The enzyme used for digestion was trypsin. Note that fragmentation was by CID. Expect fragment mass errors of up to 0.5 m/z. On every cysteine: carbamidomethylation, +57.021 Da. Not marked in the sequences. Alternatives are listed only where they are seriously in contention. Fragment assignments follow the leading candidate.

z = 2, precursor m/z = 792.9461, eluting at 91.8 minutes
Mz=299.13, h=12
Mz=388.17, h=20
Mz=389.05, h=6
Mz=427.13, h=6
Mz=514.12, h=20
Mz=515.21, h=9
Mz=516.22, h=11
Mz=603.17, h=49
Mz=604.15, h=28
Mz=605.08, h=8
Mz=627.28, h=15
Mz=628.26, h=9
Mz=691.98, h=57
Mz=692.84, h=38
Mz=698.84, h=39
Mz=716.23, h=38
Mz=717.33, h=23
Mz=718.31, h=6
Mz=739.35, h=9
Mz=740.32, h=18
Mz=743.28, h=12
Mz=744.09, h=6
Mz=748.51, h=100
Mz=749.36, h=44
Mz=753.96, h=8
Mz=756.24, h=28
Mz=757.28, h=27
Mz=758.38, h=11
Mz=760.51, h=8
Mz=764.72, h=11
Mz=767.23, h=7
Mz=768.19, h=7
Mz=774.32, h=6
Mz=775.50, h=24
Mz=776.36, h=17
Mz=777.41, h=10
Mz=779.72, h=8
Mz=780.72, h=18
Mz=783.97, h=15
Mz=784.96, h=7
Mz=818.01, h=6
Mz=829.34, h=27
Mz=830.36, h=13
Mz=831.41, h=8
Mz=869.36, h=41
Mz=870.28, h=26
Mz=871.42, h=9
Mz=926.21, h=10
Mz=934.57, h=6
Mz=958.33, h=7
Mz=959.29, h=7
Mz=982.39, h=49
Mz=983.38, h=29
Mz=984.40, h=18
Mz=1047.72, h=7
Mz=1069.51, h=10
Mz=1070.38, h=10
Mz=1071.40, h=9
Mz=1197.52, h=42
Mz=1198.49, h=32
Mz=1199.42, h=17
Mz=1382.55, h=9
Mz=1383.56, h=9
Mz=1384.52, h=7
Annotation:
- y4, 388.17
- y6, 516.22
- y7, 603.17
- y8, 716.23
- y9, 829.34
- y10, 958.33
- b5, 514.12
- b6, 627.28
- b7, 756.24
- b8, 869.36
- b9, 982.39
- b10, 1069.51
- b12, 1197.52
- b14, 1382.55
- precursor-H2O 2+, 783.97
- y4 iso1, 389.05
- b5 iso1, 515.21
- y8 iso1, 717.33
- y9 iso1, 830.36
- b8 iso1, 870.28
- b9 iso1, 983.38
- b12 iso1, 1198.49
- b14 iso1, 1383.56
Ranking:
1) ITGEILEIISGANALA [99%]
Modifications: none | Elemental formula: C70H121N17O24 | Calculated mass: 1583.8770 Da | Precursor error: +0.4 ppm | Share of listed intensity explained: 44% | Order not fixed by the main ion series: I1-I5, G11-A12, N13-A14, L15-A16